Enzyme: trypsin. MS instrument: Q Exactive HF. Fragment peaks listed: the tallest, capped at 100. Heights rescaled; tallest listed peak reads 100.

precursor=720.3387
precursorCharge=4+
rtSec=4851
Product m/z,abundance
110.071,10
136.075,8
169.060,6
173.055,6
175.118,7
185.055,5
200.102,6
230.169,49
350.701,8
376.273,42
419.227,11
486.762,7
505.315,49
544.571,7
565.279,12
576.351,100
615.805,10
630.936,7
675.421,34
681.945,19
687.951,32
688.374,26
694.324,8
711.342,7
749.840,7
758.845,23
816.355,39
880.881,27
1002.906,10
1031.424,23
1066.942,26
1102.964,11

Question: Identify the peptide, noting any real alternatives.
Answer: (tmt)-GRQEHYEEEEDEEDGAAVAEK(tmt) [99%]

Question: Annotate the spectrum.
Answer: 576.351 is y3 | 505.315 is y2 | 230.169 is whole tag | 376.273 is y1 | 816.355 is b11++ | 675.421 is y4 | 687.951 is b15+++ | 880.881 is b12++ | 1066.942 is b16++ | 1031.424 is b15++ | 758.845 is b10++ | 565.279 is b7++ | 419.227 is b5++ | 110.071 is imm H | 1002.906 is b14++ | 615.805 is y10-NH3++ | 136.075 is imm Y | 694.324 is b9++ | 350.701 is b4++ | 749.840 is b10-H2O++ | 544.571 is b11+++ | 486.762 is y8-NH3++ | 200.102 is int(GAA) | 173.055 is int(DG)

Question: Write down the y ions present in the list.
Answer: y1, y2, y3 and y4.